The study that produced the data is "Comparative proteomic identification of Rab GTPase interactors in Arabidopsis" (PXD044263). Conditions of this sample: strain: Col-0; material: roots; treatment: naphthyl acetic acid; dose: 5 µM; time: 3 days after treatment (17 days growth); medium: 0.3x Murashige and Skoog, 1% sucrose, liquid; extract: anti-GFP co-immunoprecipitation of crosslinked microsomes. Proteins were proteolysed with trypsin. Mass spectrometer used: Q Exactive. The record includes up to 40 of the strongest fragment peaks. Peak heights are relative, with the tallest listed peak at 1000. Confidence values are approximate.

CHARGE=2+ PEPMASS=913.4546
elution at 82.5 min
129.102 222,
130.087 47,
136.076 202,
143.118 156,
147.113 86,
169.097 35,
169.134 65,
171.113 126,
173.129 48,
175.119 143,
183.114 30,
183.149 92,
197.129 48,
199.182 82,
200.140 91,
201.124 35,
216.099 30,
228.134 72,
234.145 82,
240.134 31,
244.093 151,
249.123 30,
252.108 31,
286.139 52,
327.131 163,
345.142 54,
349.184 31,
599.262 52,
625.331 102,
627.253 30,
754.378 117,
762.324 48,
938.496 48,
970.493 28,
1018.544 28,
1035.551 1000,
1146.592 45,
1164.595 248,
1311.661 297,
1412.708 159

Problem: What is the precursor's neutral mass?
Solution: That works out to 1824.895 Da: (m/z − 1.00728) × 2.

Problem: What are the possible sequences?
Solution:
1. AVDQTFEPAIEYLSSR	0.99

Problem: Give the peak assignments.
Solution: 175.119 = y1 +R; 349.184 = y3 +SS; 625.331 = y5 +YL; 754.378 = y6 +E; 938.496 = y8 +AI; 1035.551 = y9 +P; 1164.595 = y10 +E; 1311.661 = y11 +F; 1412.708 = y12 +T; 171.113 = b2 +AV; 286.139 = b3 +D; 143.118 = a2; 169.097 = int. PA; 173.129 = int. LS-28; 183.114 = int. LS-18; 201.124 = int. LS; 216.099 = int. DQ-28; 244.093 = int. DQ; 249.123 = int. TF; 327.131 = int. DQT-18; 345.142 = int. DQT; 136.076 = immonium Y

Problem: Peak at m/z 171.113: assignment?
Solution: mz=171.113; ion=b2; description=the first 2 residues (AV), charge 1+

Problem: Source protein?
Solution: (thale cress) hypothetical protein (AT9943_LOCUS7923, A0A7G2EEJ6), residues 968 to 983 (not unique: other genes encoding it, 2).

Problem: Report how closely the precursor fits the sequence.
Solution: That is an error of +2.9 ppm, since the calculated m/z is 913.4520.